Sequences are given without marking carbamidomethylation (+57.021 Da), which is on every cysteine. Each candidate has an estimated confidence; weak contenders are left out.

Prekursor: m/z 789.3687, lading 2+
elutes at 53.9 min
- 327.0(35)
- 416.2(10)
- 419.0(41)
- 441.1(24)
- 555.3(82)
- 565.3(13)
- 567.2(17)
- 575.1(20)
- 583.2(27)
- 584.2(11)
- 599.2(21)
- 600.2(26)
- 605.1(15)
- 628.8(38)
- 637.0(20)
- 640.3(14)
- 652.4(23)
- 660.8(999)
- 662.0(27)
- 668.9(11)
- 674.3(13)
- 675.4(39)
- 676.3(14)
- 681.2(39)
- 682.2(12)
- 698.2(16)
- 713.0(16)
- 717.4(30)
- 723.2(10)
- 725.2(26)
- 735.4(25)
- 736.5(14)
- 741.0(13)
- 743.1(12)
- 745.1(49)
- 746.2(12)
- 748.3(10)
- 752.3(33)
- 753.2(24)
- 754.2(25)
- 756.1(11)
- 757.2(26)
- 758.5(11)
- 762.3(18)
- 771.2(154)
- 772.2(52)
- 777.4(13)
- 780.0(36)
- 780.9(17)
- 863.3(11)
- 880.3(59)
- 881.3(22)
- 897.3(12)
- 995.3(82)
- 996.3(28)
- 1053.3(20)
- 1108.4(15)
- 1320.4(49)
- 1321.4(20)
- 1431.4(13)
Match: SGIPDIDQANCM[Oxidation]IK
Est. probability: 99%
Calculated monoisotopic mass: 1576.7225 Da
Precursor mass error: +0.2 ppm
Share of listed intensity explained: 57%
Cleavages seen: 6 of 13
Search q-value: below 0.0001
Protein: Probable hypoxanthine oxidase XdhD (xdhD, Q8XD64)
Location: 657-670
Order not fixed by the main ion series: S1-G2, P4-I6, N10-K14
Labelled peaks: y5 681.2; y6 752.3; y8 995.3; y11 1320.4; y11++ 660.8; y12++ 717.4; b6 583.2; b7 698.2; a4 327.0; a6 555.3; b6 M+1 584.2; y5 M+1 682.2; y8 M+1 996.3; y11 M+1 1321.4

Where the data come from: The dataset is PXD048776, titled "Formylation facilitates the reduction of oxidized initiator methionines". Species sampled: Escherichia coli. Enzyme: trypsin. Note that fragmentation was by CID. MS2 resolution: low (0.5 m/z tolerance).